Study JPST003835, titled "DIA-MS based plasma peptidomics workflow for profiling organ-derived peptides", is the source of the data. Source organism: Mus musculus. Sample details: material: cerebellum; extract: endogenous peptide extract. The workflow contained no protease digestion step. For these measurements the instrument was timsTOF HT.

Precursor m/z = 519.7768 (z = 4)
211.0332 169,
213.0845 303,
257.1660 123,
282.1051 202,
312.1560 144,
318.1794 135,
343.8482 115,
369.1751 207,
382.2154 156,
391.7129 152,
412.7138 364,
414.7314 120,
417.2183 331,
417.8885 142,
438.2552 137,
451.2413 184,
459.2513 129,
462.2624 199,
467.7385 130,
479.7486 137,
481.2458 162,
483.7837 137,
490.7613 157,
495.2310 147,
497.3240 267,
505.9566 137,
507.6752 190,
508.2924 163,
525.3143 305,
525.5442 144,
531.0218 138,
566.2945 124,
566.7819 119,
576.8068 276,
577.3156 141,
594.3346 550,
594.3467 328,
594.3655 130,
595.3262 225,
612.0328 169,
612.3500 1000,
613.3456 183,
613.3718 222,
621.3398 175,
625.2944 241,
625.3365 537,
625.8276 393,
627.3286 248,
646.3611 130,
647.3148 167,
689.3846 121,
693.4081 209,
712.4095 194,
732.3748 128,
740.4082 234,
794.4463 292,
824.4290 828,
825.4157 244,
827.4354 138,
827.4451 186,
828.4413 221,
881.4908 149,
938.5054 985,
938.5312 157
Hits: {"SQPRASLSPDVGSTVQRKY": "99%"}
PTMs: none
Calculated monoisotopic mass: 2075.0760 Da
Error: +1.0 ppm
Protein: Centrosomal protein of 126 kDa (Cep126, Q0VBV7)
Protein's organism: Mus musculus
Order not shown by the fragments: S1-S6, D10-V11, Q16-Y19
Explained peaks:
y4	594.3346
y5	693.4081
y6	794.4463
y7	881.4908
y8	938.5054
y10²⁺	576.8068
y11²⁺	625.3365
y11³⁺	417.2183
b6	627.3286
b7	740.4082
b8	827.4354
y4-NH3	577.3156
b4-H2O	451.2413
a7	712.4095
int(PDV)	312.1560
int(PRASL)	525.3143
int(PRASLS)	612.3500